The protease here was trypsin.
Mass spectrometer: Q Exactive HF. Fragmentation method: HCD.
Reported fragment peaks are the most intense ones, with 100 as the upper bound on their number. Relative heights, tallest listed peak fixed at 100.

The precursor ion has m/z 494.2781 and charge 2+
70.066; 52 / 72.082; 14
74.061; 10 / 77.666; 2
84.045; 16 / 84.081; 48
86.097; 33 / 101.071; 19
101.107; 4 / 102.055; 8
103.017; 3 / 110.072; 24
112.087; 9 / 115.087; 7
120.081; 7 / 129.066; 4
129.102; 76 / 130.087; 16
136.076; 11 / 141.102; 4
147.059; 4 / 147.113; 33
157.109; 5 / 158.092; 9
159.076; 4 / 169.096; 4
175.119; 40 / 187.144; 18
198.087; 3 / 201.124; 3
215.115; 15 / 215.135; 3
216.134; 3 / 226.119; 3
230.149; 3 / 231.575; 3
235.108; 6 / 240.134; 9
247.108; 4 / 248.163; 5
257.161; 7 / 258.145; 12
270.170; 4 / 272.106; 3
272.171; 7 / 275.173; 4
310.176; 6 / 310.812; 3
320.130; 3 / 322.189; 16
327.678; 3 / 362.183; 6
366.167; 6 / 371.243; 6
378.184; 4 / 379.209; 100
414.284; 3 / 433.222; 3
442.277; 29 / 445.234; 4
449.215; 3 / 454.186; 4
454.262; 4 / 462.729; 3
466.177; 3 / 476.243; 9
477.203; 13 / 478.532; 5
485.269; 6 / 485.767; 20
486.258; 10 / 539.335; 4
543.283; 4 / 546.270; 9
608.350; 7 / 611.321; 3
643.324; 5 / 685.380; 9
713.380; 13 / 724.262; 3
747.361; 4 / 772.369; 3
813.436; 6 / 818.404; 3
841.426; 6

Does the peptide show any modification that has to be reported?
Yes. Modification list: propionamide on C6.

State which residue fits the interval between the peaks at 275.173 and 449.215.
For a gap of 174.042, the match is cysteine (C) with propionamide, with residue mass 174.046.

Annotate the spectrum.
mz,ion
147.113,y1 +K
275.173,y2 +Q
449.215,y3 +C(pam)
546.270,y4 +P
371.243,b3 +RTI
442.277,b4 +A
539.335,b5 +P
270.170,b5²⁺
713.380,b6 +C(pam)
841.426,b7 +Q
129.102,y1-H2O
130.087,y1-NH3
257.161,y2-H2O
258.145,y2-NH3
813.436,y7-H2O
414.284,a4
685.380,a6
485.269,prec-H2O²⁺
485.767,prec-NH3²⁺
70.066,imm. P
74.061,imm. T
84.045,imm. Q-NH3
84.081,imm. K-NH3
86.097,imm. L/I
101.071,imm. Q
101.107,imm. K
112.087,imm. R-NH3

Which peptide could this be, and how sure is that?
RTIAPC(pam)QK
Match confidence: 90%

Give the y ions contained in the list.
y1, y2, y3 and y4.

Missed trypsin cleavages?
1 (after R1).